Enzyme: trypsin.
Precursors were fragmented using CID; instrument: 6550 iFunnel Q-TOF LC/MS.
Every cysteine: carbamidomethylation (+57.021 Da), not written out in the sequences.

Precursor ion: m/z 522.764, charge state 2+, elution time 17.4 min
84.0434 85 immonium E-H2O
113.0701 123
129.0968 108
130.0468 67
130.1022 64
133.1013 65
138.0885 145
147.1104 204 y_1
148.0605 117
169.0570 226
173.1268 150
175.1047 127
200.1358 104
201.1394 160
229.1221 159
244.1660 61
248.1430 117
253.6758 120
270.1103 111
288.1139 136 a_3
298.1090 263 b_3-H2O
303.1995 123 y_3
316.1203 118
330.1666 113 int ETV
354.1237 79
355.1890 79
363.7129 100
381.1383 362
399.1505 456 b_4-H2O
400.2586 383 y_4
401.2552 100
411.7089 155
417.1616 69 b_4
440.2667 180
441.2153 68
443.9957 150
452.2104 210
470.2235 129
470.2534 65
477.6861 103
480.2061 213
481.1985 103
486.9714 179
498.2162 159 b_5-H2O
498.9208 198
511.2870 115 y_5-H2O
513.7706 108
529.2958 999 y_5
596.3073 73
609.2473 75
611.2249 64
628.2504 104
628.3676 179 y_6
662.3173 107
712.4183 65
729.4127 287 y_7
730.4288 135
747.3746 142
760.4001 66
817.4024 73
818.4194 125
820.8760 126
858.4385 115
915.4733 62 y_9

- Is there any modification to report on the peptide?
  None.

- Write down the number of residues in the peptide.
  It contains 10 residues.

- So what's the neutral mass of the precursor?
  1043.513 Da, i.e. (m/z − 1.00728) × 2.

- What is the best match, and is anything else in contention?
  1. EGETVEPGVK | near certain, 99%

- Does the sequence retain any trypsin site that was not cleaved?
  No.

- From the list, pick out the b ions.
  b4.